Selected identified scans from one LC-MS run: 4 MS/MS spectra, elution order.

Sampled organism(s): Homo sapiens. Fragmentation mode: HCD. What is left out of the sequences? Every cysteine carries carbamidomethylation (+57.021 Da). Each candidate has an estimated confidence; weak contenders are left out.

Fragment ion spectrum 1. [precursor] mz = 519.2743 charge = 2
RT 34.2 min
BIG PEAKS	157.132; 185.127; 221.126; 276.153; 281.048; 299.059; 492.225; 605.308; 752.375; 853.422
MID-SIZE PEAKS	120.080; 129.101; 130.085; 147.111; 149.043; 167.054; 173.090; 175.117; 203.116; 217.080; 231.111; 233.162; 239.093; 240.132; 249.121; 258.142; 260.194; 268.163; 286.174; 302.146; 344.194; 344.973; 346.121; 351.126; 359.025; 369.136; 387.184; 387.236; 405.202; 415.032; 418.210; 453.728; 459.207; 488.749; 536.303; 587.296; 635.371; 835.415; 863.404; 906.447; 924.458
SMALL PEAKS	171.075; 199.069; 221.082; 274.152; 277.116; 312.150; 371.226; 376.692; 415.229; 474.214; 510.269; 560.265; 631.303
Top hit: LATFLSEEK (almost certain)
Precursor mass error: -9.7 ppm | Share of listed intensity explained: 65% | Neutral mass: 1036.534 Da | Order taken from the database: S6-E7
Peak assignments:
605.308: y(5)
853.422: y(7)
157.132: a(2)
492.225: y(4)
185.127: b(2)
752.375: y(6)
221.126: int(TF-CO)
276.153: y(2)
258.142: y(2)-H2O
924.458: y(8)
453.728: y(8)-H2O^2
249.121: int(TF)
906.447: y(8)-H2O
129.101: y(1)-H2O
147.111: y(1)
120.080: immonium F
387.184: y(3)-H2O
231.111: int(TF-H2O)
286.174: b(3)
268.163: b(3)-H2O
130.085: y(1)-NH3
587.296: y(5)-H2O
346.121: int(SEE)
418.210: y(7)-H2O^2
217.080: int(SE)
173.090: int(AT)
459.207: int(LSEE)
835.415: y(7)-H2O
510.269: precursor-H2O^2
415.229: b(4)-H2O
474.214: y(4)-H2O
199.069: int(SE-H2O)
376.692: y(6)^2

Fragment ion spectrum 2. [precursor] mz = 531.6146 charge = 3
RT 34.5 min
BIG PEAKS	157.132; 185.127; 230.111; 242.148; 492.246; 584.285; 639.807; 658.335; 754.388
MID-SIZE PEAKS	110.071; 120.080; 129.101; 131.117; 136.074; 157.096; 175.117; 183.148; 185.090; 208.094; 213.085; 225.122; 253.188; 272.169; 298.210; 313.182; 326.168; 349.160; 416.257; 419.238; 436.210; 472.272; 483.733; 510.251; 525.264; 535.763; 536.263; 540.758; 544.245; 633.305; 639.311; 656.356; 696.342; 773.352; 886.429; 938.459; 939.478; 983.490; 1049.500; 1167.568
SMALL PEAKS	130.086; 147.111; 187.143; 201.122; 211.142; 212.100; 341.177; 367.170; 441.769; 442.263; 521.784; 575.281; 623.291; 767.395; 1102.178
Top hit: LALQPSPLDKYHPN (almost certain)
Precursor mass error: -8.7 ppm | Share of listed intensity explained: 69% | Neutral mass: 1591.822 Da | Order taken from the database: L1-A2, D9-Y11, P13-N14
Peak assignments:
230.111: y(2)
492.246: y(8)^2
185.127: b(2)
157.132: a(2)
584.285: y(10)^2
242.148: int(LQ)
639.807: y(11)-NH3^2
1167.568: y(10)
983.490: y(8)
185.090: int(PS)
157.096: int(PS-CO)
773.352: y(6)
326.168: int(PLD)
696.342: y(12)-NH3^2
639.311: y(11)-H2O^2
183.148: int(PL-CO)
483.733: y(8)-NH3^2
298.210: b(3)
510.251: int(PSPLD)
110.071: immonium H
213.085: y(2)-NH3
536.263: y(9)^2+i
535.763: y(9)^2
886.429: y(7)
544.245: int(DKYH)
136.074: immonium Y
313.182: int(ALQ)
349.160: y(3)-H2O
575.281: y(10)-H2O^2
367.170: y(3)
212.100: y(2)-H2O
211.142: int(PL)

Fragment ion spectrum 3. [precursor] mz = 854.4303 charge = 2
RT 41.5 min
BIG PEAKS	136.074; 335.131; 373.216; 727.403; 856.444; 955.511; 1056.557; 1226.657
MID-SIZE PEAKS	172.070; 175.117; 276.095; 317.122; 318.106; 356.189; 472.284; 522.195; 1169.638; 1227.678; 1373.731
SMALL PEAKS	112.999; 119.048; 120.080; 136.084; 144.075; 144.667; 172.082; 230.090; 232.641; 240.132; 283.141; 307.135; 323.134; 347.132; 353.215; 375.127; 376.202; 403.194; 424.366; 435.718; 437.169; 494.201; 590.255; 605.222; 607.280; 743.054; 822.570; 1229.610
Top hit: NGYFGLTVEPSAVPTR (almost certain)
Precursor mass error: -9.8 ppm | Share of listed intensity explained: 84% | Neutral mass: 1706.846 Da | Order taken from the database: N1-G2, P10-A12, P14-T15
Peak assignments:
727.403: y(7)
1056.557: y(10)
335.131: b(3)
373.216: y(3)
136.074: immonium Y
856.444: y(8)
955.511: y(9)
1226.657: y(12)
1373.731: y(13)
172.070: b(2)
175.117: y(1)
522.195: b(5)-NH3
1169.638: y(11)
318.106: b(3)-NH3
317.122: b(3)-H2O
356.189: y(3)-NH3
472.284: y(4)
120.080: immonium F
144.075: a(2)
307.135: a(3)

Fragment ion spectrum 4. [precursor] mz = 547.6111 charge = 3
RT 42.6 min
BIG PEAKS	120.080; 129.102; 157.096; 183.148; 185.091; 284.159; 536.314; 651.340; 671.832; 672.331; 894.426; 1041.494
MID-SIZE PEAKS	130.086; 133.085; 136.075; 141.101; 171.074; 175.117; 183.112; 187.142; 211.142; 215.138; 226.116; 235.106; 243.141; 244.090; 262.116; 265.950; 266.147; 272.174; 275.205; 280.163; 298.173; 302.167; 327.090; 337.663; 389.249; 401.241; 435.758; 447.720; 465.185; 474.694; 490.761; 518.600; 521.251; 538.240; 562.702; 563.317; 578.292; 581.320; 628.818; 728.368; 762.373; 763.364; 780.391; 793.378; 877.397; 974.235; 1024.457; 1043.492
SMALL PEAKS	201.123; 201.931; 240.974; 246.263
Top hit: SPISTLFNEDFNKK as its M+1 isotope (highly likely)
Share of listed intensity explained: 77% | Neutral mass: 1639.811 Da (M+1 peak) | Order taken from the database: S1-P2, S4-L6
Peak assignments:
120.080: immonium F
157.096: a(2)
894.426: y(7)
1041.494: y(8)
185.091: b(2)
183.148: int(PI-CO)
284.159: int(IST-H2O)
536.314: y(4)
651.340: y(5)
129.102: y(1)-H2O
672.331: y(11)^2+i
671.832: y(11)^2
521.251: y(8)^2
187.142: int(TL-CO)
280.163: b(3)-H2O
262.116: int(FN)
728.368: y(12)^2
762.373: y(6)-H2O
581.320: b(6)-H2O
877.397: y(7)-NH3
298.173: b(3)
302.167: int(IST)
130.086: y(1)-NH3
780.391: y(6)
1024.457: y(8)-NH3
211.142: int(PI)
389.249: y(3)
244.090: int(NE)
763.364: y(6)-NH3
215.138: int(TL)
183.112: int(IS-H2O)
447.720: y(7)^2
275.205: y(2)
243.141: int(NK)
201.123: int(IS)